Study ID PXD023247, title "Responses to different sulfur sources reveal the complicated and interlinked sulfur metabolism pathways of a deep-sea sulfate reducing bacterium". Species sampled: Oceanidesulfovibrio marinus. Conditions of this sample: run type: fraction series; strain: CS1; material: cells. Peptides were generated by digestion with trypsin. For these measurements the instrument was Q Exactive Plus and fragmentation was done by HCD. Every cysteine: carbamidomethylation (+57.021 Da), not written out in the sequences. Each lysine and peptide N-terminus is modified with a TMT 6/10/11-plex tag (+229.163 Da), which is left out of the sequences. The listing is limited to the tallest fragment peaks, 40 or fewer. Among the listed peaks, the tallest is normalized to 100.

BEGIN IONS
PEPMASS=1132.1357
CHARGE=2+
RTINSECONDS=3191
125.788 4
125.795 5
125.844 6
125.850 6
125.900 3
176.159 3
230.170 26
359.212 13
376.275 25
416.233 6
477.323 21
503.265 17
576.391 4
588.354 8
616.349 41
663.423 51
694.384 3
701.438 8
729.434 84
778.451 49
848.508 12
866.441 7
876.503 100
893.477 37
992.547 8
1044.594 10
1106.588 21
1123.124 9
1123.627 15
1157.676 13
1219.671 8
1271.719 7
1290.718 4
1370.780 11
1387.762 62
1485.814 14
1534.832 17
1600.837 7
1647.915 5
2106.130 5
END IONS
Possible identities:
* EGSLLFPAINVN(+0.98)DSVTK: secure, 99%
PTMs: deamidation on N12 | Explained intensity: 95% | Bonds covered: 16 of 16 | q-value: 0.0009
Peak annotations: 230.170 = cleaved tag, 359.212 = b1, 376.275 = y1, 416.233 = b2, 477.323 = y2, 503.265 = b3, 576.391 = y3, 588.354 = a4, 616.349 = b4, 663.423 = y4, 694.384 = y11 2+, 701.438 = a5, 729.434 = b5, 778.451 = y5, 848.508 = a6, 876.503 = b6, 893.477 = y6, 992.547 = y7, 1044.594 = b8, 1106.588 = y8, 1123.124 = parent-H2O 2+, 1123.627 = parent-NH3 2+, 1157.676 = b9, 1219.671 = y9, 1271.719 = b10, 1290.718 = y10, 1370.780 = b11, 1387.762 = y11, 1485.814 = b12, 1534.832 = y12, 1600.837 = b13, 1647.915 = y13